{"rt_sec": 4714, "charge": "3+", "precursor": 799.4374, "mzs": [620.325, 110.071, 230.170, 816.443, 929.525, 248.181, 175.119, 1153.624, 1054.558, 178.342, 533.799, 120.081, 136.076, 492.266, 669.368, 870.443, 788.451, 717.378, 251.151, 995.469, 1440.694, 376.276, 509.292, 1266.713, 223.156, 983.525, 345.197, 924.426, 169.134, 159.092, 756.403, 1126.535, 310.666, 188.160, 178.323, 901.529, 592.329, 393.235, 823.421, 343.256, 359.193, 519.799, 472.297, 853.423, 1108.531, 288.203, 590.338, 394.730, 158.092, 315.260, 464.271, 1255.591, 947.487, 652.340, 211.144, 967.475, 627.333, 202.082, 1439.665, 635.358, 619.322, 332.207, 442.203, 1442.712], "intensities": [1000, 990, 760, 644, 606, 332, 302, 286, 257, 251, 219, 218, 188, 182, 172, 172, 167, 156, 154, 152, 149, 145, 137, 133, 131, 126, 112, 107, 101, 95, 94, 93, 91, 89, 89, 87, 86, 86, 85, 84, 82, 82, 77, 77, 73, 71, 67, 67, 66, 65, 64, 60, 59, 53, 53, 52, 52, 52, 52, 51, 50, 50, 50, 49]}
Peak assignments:
175.119 y1 +R
345.197 b1 +(tmt)-D
492.266 b2 +F
620.325 b3 +Q
717.378 b4 +P
816.443 b5 +V
929.525 b6 +L
533.799 b7(2+) +H
590.338 b8(2+) +L
158.092 y1-NH3
669.368 y7-CH4SO
756.403 y8-CH4SO
870.443 y9-CH4SO
983.525 y10-CH4SO
1054.558 y11-CH4SO
1266.713 y13-CH4SO
464.271 a2
592.329 a3
788.451 a5
901.529 a6
202.082 internal NS
211.144 internal PL
223.156 internal LH-CO
251.151 internal LH
110.071 imm(H)
120.081 imm(F)
230.170 intact tag
Peptide call: (tmt)-DFQPVLHLVALNSPLSGGM(ox)R
Reliability: probable, 90%
Competing matches: -
Modified residues: a TMT 6/10/11-plex tag on the N-terminus and oxidation on M19
Monoisotopic mass: 2395.2885 Da
Mass error: +0.8 ppm
Explained intensity: 65%
Protein: Collagen alpha-1(XVIII) chain (COL18A1, P39060)
Location: 1576-1595
Observed mass: 2395.290 Da
Order taken from the database: V9-M19

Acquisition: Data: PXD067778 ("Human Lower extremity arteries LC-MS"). Origin (species): Homo sapiens. Sample conditions: material: lower extremity artery. Proteolysis: trypsin. Acquired on TripleTOF 5600 with HCD.